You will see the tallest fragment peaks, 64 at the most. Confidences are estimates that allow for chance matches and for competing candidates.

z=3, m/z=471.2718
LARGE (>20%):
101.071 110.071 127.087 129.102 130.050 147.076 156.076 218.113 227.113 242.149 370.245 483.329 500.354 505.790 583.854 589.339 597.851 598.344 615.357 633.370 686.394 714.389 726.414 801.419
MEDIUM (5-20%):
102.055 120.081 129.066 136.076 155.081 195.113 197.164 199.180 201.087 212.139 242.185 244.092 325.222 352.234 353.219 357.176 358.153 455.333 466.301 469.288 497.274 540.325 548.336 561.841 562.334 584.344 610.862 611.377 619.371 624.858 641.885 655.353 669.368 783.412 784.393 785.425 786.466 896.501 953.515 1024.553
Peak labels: 147.08 = y1 +Q | 218.11 = y2 +A | 615.36 = y6 | 686.39 = y7 +A | 801.42 = y8 +D | 242.19 = b2 +KI | 370.25 = b3 +Q | 483.33 = b4 +L | 726.41 = b6 +QD | 505.79 = b9^2 +AGR | 562.33 = b10^2 +I | 597.85 = b11^2 +A | 633.37 = b12^2 +A | 129.07 = y1-H2O | 130.05 = y1-NH3 | 201.09 = y2-NH3 | 669.37 = y7-NH3 | 783.41 = y8-H2O | 784.39 = y8-NH3 | 1024.55 = y10-H2O | 352.23 = b3-H2O | 353.22 = b3-NH3 | 466.30 = b4-NH3 | 497.27 = b9-NH3^2 | 589.34 = b11-NH3^2 | 624.86 = b12-NH3^2 | 455.33 = a4 | 242.15 = internal-IQ | 244.09 = internal-QD | 357.18 = internal-LQD | 101.07 = immonium Q
Peptide candidates: {"KIQLQDAGRIAAQ": "99%"}
Modifications: none
Chemical formula: C60H106N20O19
Monoisotopic mass: 1410.7943 Da
Explained intensity: 56%
Bonds covered: 10 of 12
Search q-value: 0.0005
Protein's organism: Homo sapiens

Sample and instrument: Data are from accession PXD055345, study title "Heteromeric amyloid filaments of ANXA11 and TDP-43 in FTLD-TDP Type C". This one is from Homo sapiens. The peptides result from digestion with chymotrypsin. Acquired on Q Exactive Plus with HCD.